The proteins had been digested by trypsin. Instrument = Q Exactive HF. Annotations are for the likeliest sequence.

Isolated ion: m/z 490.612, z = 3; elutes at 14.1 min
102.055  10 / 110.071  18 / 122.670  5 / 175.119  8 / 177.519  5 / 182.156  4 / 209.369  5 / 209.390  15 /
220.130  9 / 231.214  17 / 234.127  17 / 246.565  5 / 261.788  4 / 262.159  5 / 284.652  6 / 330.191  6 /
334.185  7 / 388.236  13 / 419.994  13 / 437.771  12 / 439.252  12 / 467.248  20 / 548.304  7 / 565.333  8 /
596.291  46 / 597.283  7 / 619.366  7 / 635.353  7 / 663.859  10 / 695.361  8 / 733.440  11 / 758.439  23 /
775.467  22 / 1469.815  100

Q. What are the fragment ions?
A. 175.12: y1, 565.33: y4, 775.47: y6, 388.24: y6^2+, 437.77: y7^2+, 330.19: b3, 467.25: b4, 234.13: b4^2+, 596.29: b5, 695.36: b6, 548.30: y4-17, 758.44: y6-17, 439.25: a4, 1469.82: precursor, 102.06: immonium E, 110.07: immonium H

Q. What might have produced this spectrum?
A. (+144.10)-GAGHEVPLHRPR
How sure: 0.99
Runners-up: none in contention

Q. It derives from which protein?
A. Serine carboxypeptidase 2 (CBP2, P08819, Triticum aestivum), residues 410 to 421; it is shared, with other genes numbering 16.